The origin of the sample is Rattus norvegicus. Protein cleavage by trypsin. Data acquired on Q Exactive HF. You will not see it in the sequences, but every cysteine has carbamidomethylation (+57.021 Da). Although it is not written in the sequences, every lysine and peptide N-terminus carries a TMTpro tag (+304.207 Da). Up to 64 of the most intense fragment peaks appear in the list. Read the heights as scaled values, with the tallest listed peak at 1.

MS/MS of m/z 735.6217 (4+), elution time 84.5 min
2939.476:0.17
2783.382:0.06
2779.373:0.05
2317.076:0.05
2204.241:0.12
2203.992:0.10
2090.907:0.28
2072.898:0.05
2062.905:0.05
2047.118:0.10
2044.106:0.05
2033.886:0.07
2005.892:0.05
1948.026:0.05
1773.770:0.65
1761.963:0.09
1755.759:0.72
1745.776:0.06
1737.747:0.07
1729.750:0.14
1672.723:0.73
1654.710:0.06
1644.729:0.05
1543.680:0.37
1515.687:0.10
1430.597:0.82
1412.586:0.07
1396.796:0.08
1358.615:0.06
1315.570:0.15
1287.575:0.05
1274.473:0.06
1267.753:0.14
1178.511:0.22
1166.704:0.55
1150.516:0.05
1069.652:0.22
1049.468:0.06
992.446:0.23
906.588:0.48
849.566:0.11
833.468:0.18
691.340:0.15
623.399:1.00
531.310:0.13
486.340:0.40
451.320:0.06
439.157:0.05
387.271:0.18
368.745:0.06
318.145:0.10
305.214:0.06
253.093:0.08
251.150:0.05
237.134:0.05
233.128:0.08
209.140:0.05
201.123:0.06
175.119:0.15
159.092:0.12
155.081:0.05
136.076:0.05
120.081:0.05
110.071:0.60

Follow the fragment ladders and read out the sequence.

Charge 4+ and m/z 735.6217 put the neutral mass of the precursor at 2938.458 Da.

y ladder as read from the C-terminus, with water plus a proton (19.018) as the base:
y1 175.119: +156.101 = R
y3 387.271: +212.152 = possibly L/I + V (order not shown)
y4 486.340: +99.069 = V
y5 623.399: +137.059 = H
y7 849.566: +226.167 = perhaps L/I + L/I
y8 906.588: +57.022 = G
y9 1069.652: +163.064 = Y
y10 1166.704: +97.052 = P
y11 1267.753: +101.049 = T
y12 1396.796: +129.043 = E
y? 1761.963: +365.167 = a gap (residues unknown)
y? 1948.026: +186.063 = possibly W, or A + D, or E + G (order not shown)
End of the y ladder to MH+: 991.44 = a gap (residues unknown)

b ladder, read from the N-terminal end, beginning with a proton (1.007):
b2 531.310: +530.303 = possibly E + P, after taking off the terminal +304.21 (order not shown)
b3 691.340: +160.030 = C(+57.02)
b5 992.446: +301.106 = possibly D + W (order not shown)
b6 1049.468: +57.022 = G
b7 1178.511: +129.043 = E
b8 1315.570: +137.059 = H
b9 1430.597: +115.027 = D
b10 1543.680: +113.083 = L/I
b11 1672.723: +129.043 = E
b12 1773.770: +101.047 = T
b14 2033.886: +260.116 = possibly L/I + M(+15.99), or P + Y (order not shown)
b15 2090.907: +57.021 = G
b16 2203.992: +113.085 = L/I
b17 2317.076: +113.084 = L/I

From these steps alone: [gap 530.303]C[gap 301.106]GEHDLETPYGLLHV[gap 212.152]R. L stands for leucine or isoleucine, which have the same mass.

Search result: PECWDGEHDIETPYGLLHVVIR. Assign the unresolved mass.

- [+304.2071]-PE: calculated 530.303, observed 530.303
- WD: calculated 301.106, observed 301.106
- VI: calculated 212.152, observed 212.152
Calculated mass 2938.461 Da; observed 2938.458 Da.

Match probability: 99%
Annotated peaks: y5 = 623.40, b9 = 1430.60, b11 = 1672.72, b12-18 = 1755.76, b12 = 1773.77, imm H = 110.07, y10 = 1166.70, y8 = 906.59, y4 = 486.34, b10 = 1543.68, b15 = 2090.91, b5 = 992.45, y9 = 1069.65, b7 = 1178.51, y3 = 387.27, prec = 2939.48, y1 = 175.12, b3 = 691.34, b8 = 1315.57, y11 = 1267.75, b2 = 531.31, imm W = 159.09, y7 = 849.57, a10 = 1515.69, internal-PYG = 318.15, b16 = 2203.99, y15 = 1761.96, y12 = 1396.80, internal-HD = 253.09, b14 = 2033.89, b9-18 = 1412.59, y6^2 = 368.75, b6 = 1049.47, b11-18 = 1654.71, tag ion = 305.21, a12 = 1745.78, a7 = 1150.52, imm Y = 136.08, b15-18 = 2072.90, y17 = 1948.03, a14 = 2005.89, internal-LH = 251.15, internal-HV-28 = 209.14, internal-DGEH = 439.16, internal-HV = 237.13, a11 = 1644.73, b17 = 2317.08, a15 = 2062.91, a8 = 1287.58